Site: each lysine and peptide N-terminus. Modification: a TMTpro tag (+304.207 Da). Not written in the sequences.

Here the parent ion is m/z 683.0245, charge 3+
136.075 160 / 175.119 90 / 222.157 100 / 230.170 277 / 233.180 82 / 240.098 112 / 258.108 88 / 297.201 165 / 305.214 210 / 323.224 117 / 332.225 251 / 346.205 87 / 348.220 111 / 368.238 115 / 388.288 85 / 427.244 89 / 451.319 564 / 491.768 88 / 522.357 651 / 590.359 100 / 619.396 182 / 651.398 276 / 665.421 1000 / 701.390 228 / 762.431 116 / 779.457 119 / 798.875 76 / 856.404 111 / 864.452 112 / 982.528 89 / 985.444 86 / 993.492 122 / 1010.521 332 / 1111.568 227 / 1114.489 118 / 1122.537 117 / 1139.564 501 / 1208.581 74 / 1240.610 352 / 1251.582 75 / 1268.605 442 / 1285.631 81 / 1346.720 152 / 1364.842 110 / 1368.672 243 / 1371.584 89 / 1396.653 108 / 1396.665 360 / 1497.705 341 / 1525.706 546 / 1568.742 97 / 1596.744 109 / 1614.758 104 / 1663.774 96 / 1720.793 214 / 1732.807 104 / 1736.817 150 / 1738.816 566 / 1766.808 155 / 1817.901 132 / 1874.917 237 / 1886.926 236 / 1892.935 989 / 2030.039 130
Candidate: REQYEEEQEAK
Match probability: 99%
Mods: only the fixed ones
Elemental formula: C75[13C]14H141N19[15N]4O31
Matched intensity: 48%
Bonds covered: 7 of 10
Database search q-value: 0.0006
Observed mass: 2046.052 Da
Order not shown by the fragments: R1-E2, Q3-E5
Identified fragments: immonium Y (136.075); tag ion (305.214); y(1) (451.319); y(2) (522.357); b(2) (590.359); y(3) (651.398); b(3)-NH3 (701.390); y(4)-NH3 (762.431); y(4) (779.457); b(10) 2+ (798.875); b(4)-NH3 (864.452); a(5) (982.528); b(5)-NH3 (993.492); b(5) (1010.521); a(6) (1111.568); b(6)-NH3 (1122.537); b(6) (1139.564); a(7) (1240.610); b(7)-NH3 (1251.582); b(7) (1268.605); a(8) (1368.672); b(8) (1396.665); a(9) (1497.705); b(9) (1525.706); y(10)-H2O (1568.742); b(10) (1596.744)

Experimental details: The sample derives from Mus musculus. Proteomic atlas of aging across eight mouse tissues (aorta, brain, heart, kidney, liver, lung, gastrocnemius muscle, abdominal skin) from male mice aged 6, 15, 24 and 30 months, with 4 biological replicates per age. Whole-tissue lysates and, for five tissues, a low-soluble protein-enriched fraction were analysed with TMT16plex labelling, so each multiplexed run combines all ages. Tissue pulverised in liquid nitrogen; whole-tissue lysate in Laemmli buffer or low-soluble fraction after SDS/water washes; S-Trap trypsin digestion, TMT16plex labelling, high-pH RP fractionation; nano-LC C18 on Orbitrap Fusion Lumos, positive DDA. The sample: strain: C57BL/6J; genotype: wild type; mixed in run: ages 6, 15, 24 and 30 months. enzyme=trypsin. Instrument used: Orbitrap Fusion Lumos.